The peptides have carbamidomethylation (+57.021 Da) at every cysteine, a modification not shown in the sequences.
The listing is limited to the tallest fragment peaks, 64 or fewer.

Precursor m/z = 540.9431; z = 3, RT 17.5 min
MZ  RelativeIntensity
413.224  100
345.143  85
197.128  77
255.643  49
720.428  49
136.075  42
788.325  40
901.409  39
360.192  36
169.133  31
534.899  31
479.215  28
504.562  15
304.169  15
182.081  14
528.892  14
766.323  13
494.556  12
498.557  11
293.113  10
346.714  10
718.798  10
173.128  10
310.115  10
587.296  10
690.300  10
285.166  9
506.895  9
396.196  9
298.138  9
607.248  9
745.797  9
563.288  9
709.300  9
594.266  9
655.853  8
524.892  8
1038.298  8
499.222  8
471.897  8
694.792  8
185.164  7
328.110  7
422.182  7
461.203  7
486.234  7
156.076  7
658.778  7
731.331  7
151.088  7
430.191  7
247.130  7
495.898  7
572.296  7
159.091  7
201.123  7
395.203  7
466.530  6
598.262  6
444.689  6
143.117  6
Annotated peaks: {"Imm-Y": 136.075, "y1": 182.081, "b4-NH3 2+": 247.130, "b4 2+": 255.643, "b2": 285.166, "y2-H2O": 293.113, "int(PAE)": 298.138, "b5 2+": 304.169, "int(GDH)": 310.115, "b3-NH3": 396.196, "b3": 413.224, "y4-H2O": 461.203, "y4": 479.215, "b10-NH3 2+": 563.288, "y5-H2O": 598.262, "b12 2+": 655.853, "b6": 720.428, "y7": 788.325, "y8": 901.409}
Peptide: QRQPPLLGDHPAEY
Assignment confidence: 0.99
Not ruled out: none found
Mass error: +1.2 ppm; Bonds covered: 9 of 13; Protein match: Heterogeneous nuclear ribonucleoprotein L (Hnrnpl, Q8R081); Position in protein: 301-314; Neutral mass: 1619.807 Da; Stretches of unproven order: Q1-R2, G8-H10, P11-A12

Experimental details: The material is from Mus musculus. The sample: strain: HEK293T (expression host); material: purified recombinant ADAMTSL2-Myc-6xHis protein. The proteins had been digested by chymotrypsin. Spectra from Q Exactive, fragmentation method HCD.